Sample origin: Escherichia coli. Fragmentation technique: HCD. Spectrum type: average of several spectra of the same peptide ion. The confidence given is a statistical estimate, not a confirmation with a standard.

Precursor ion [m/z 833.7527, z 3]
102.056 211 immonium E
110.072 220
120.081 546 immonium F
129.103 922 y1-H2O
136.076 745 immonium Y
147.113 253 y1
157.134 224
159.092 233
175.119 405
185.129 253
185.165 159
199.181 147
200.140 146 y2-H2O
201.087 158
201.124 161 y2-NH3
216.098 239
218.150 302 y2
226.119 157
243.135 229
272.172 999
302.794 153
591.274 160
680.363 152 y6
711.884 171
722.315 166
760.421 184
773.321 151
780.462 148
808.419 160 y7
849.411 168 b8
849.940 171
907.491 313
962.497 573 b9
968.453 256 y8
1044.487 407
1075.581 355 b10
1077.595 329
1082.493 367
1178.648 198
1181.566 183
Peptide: TKIDGNYGIILEVN[Deamidated]C[Carbamidomethyl]QTDFVAK (90%)
Intensity explained: 43%
Cleavages seen: 8 of 21
Order taken from the database: T1-G8, L11-N14, T17-V20